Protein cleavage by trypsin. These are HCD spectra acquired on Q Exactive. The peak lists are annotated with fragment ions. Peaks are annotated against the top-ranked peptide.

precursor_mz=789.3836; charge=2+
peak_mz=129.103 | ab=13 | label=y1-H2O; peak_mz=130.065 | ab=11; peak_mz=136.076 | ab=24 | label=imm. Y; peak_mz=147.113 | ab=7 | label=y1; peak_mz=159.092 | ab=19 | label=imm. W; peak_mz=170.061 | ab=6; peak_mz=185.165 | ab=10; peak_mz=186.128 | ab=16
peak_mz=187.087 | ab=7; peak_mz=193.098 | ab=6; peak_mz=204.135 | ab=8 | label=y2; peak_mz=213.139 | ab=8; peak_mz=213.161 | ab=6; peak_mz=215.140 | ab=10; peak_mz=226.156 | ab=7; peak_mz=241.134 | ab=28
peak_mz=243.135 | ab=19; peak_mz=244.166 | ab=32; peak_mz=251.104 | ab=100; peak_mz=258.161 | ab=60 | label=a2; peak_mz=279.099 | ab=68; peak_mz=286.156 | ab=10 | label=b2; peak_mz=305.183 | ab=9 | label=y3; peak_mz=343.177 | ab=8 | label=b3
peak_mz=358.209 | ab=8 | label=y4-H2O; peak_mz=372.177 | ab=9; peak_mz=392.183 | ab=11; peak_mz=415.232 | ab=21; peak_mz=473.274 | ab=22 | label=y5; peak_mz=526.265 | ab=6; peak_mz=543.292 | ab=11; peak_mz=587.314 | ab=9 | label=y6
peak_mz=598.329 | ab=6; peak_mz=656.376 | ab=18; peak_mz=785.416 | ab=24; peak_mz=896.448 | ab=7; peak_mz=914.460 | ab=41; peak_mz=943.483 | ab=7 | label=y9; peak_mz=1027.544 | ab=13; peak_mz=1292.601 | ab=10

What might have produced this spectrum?
WVGYEENLNPATGK (high)

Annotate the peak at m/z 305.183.
m/z 305.183, ion y3, the last 3 residues (TGK), charge 1+.

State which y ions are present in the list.
y1, y2, y3, y5, y6 and y9.